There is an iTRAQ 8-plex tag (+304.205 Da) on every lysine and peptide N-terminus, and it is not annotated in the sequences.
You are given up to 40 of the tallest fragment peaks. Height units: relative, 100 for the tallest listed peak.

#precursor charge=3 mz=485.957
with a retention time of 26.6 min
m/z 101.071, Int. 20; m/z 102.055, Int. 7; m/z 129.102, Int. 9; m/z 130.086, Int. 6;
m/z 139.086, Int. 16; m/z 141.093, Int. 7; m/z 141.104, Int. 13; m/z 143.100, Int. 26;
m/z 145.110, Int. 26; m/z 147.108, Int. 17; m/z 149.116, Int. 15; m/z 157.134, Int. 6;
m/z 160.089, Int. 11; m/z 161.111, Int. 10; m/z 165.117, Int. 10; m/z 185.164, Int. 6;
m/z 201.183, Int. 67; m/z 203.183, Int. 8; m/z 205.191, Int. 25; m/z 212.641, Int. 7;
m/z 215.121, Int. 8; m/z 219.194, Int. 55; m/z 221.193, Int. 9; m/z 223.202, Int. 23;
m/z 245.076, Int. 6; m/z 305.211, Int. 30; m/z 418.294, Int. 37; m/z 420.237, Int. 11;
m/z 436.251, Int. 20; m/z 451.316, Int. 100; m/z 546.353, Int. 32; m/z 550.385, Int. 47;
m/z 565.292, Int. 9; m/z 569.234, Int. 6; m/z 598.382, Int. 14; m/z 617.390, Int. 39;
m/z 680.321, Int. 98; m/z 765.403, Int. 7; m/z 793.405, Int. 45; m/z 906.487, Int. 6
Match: MEDLIVK (prob. 0.90)
Elemental formula: C51[13C]14H114N14[15N]2O18S
Calculated monoisotopic mass: 1454.8628 Da
Share of listed intensity explained: 40%
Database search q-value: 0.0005
Precursor neutral mass: 1454.849 Da
Order not fixed by the main ion series: none
Peaks accounted for:
451.316  y(1)
550.385  y(2)
436.251  b(1)
565.292  b(2)
680.321  b(3)
793.405  b(4)
906.487  b(5)
765.403  a(4)
102.055  immonium E
305.211  intact tag

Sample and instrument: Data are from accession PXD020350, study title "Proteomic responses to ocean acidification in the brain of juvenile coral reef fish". Species sampled: Acanthochromis polyacanthus. The sample: material: whole brain; time: juvenile, 5 weeks old; extract: protein, tryptic peptides, SCX fractionated; mixed channels: control and elevated CO2 (short-term, long-term, inter-generational) for sensitive and tolerant parental phenotypes. Proteins were cut into peptides with trypsin. The measurements were made on Q Exactive HF.